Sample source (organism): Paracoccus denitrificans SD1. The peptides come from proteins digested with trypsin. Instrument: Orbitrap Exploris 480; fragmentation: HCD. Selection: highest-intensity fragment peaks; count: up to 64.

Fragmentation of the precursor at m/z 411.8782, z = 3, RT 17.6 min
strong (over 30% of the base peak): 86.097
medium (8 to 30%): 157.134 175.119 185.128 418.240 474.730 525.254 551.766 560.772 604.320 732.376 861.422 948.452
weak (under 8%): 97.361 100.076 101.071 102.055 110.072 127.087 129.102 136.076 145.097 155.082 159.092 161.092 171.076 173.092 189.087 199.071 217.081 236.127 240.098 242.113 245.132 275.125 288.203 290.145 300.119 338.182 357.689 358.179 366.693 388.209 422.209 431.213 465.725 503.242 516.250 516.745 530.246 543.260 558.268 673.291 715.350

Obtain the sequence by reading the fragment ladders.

The precursor is at m/z 411.8782, its charge is 3+, and its neutral mass is 1232.613 Da.

y series, read from the C-terminus, beginning at water plus a proton (19.018):
y1 175.119: +156.101 = R
y2 290.145: +115.026 = D
y3 418.240: +128.095 = K
y4 604.320: +186.080 = W
y5 732.376: +128.056 = Q
y6 861.422: +129.046 = E
y7 948.452: +87.030 = S
Beyond the last y ion, up to the whole peptide (MH+): 285.17 = residues left unassigned

Putting the steps together: [gap 285.17]SEQWKDR. This is not a full sequence.

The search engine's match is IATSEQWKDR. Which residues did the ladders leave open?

The gap of 285.17 is IAT, calculated 285.169.
The peptide's calculated mass is 1232.615 Da.

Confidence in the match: high, 99%
Marked peaks:
86.097: immonium L/I
101.071: immonium Q
102.055: immonium E
145.097: int(AT-CO)
155.082: int(AT-H2O)
157.134: a2
159.092: immonium W
161.092: int(TS-CO)
171.076: int(TS-H2O)
173.092: int(AT)
175.119: y1
185.128: b2
189.087: int(TS)
199.071: int(SE-H2O)
217.081: int(SE)
290.145: y2
357.689: y5-H2O^2
358.179: y5-NH3^2
366.693: y5^2
418.240: y3
422.209: y6-H2O^2
431.213: y6^2
465.725: y7-H2O^2
474.730: y7^2
516.250: y8-H2O^2
516.745: y8-NH3^2
525.254: y8^2
551.766: y9-H2O^2
558.268: int(QWKD)
560.772: y9^2
604.320: y4
715.350: y5-NH3
732.376: y5
861.422: y6
948.452: y7